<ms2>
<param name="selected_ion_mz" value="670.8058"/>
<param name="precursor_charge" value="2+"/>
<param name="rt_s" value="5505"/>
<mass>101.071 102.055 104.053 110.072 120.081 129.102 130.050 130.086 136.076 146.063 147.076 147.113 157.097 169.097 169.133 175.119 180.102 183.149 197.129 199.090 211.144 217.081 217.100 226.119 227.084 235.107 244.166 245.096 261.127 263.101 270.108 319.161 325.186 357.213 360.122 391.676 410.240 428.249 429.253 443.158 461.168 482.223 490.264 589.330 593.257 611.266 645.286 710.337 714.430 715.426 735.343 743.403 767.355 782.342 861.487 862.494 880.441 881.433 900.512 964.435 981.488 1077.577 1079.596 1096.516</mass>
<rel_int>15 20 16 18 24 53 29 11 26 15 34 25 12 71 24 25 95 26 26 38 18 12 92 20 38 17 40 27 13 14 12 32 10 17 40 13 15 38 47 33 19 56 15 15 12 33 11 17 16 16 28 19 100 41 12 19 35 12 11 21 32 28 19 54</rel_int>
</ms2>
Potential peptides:
#1 [Delta:H(2)C(2)]-AM[Oxidation]DTLGVEYGDK | 90%
PTMs: an acetaldehyde adduct on the N-terminus and oxidation on M2; Theoretical neutral mass: 1339.5966 Da; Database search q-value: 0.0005; Source protein: Guanine nucleotide-binding protein G(o) subunit alpha (Gnao1, P18872); Species: Mus musculus; Neutral mass: 1339.597 Da
Peak labels:
mz,ion
102.055,imm(E)
104.053,imm(M)
129.102,y_1-H2O
130.086,y_1-NH3
136.076,imm(Y)
147.113,y_1
217.100,a_2
227.084,b_2-H2O
245.096,b_2
319.161,y_3
360.122,b_3
443.158,b_4-H2O
461.168,b_4
482.223,y_4
593.257,y_5-H2O
611.266,y_5
710.337,y_6
767.355,y_7
880.441,y_8
981.488,y_9
1096.516,y_10

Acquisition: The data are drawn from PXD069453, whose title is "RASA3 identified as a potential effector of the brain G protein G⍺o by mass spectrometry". The sample analysed here came from Mus musculus. Sample conditions: material: whole brain lysate immunoprecipitate; treatment: anti-Gαo IP, GDP; dose: 100 µM nucleotide; extract: gel plug in-gel tryptic digest. The peptides come from proteins digested with trypsin. Analysis was carried out on Q Exactive Plus.